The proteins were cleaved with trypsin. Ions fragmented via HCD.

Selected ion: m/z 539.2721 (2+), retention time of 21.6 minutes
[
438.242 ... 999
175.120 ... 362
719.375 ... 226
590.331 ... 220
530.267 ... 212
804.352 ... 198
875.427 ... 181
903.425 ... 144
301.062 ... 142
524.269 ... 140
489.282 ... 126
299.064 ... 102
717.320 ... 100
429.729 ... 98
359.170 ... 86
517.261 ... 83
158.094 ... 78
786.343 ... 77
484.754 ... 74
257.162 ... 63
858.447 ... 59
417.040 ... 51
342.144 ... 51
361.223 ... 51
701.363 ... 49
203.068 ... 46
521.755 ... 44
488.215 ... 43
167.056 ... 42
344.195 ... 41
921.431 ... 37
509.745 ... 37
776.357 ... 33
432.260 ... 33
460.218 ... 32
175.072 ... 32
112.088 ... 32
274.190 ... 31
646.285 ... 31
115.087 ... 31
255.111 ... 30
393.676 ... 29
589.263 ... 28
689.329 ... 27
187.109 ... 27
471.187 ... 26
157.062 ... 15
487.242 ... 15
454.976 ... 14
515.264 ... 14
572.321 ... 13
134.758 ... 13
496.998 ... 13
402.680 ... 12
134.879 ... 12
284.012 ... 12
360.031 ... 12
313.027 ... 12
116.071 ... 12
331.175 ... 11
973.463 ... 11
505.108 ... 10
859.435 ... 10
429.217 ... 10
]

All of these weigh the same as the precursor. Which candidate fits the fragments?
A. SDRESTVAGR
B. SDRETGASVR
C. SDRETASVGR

B, SDRETGASVR. Per candidate, the matched b and y ions number 8 for A, 17 for B and 10 for C.

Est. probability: 0.99
Peak annotations: 112.088 is imm. R-17 | 158.094 is y1-17 | 175.072 is a2 | 175.120 is y1 | 187.109 is int SV | 203.068 is b2 | 257.162 is y2-17 | 274.190 is y2 | 331.175 is a3 | 342.144 is b3-17 | 344.195 is y3-17 | 359.170 is b3 | 361.223 is y3 | 393.676 is b8-18^2+ | 402.680 is b8^2+ | 429.729 is y8-17^2+ | 432.260 is y4 | 438.242 is y8^2+ | 460.218 is a4 | 471.187 is b4-17 | 487.242 is y9-17^2+ | 488.215 is b4 | 489.282 is y5 | 530.267 is precursor-18^2+ | 572.321 is y6-18 | 589.263 is b5 | 590.331 is y6 | 646.285 is b6 | 689.329 is a7 | 701.363 is y7-18 | 717.320 is b7 | 719.375 is y7 | 776.357 is a8 | 786.343 is b8-18 | 804.352 is b8 | 858.447 is y8-17 | 875.427 is a9 | 903.425 is b9